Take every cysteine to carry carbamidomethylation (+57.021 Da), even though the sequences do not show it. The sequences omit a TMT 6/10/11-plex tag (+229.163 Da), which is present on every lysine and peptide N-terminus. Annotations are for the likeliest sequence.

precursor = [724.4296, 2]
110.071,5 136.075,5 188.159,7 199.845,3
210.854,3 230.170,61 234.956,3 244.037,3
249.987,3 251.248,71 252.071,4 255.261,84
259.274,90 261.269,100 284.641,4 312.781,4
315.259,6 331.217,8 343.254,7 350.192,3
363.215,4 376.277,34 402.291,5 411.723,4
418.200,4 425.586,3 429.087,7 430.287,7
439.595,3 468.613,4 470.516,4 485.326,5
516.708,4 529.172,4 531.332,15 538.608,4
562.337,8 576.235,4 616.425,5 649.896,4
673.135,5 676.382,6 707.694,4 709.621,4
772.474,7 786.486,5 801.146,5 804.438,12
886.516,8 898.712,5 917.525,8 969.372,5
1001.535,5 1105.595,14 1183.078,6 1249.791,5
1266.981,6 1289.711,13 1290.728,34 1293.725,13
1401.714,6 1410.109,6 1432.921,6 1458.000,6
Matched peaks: 230.170 (cleaved tag); 315.259 (a(1)); 343.254 (b(1)); 376.277 (y(1)); 402.291 (a(2)); 430.287 (b(2)); 531.332 (b(3)); 562.337 (y(3)); 676.382 (y(4)); 772.474 (b(5)); 804.438 (y(5)); 886.516 (b(6)); 917.525 (y(6)); 1001.535 (y(7)-17); 1105.595 (y(8))
Matches: {"LSTIQNADK": "very high"}
Modifications: only the fixed ones; Molecular formula: C57[13C]8H112N14[15N]2O20; Calculated monoisotopic mass: 1446.8448 Da; Matched intensity: 25%; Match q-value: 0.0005; Precursor neutral mass: 1446.845 Da; Order not fixed by the main ion series: A7-D8

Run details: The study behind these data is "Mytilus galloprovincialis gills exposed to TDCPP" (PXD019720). Taxonomy: Mytilus galloprovincialis. Conditions of this sample: run type: fraction series; material: gills; mixed conditions: control, solvent control (acetone) and TDCPP 10 µg/L at 7 and 28 days; extract: high pH reversed-phase peptide fraction; fraction: fraction 5. The protein sample was treated with trypsin for digestion. Run on LTQ Orbitrap Elite.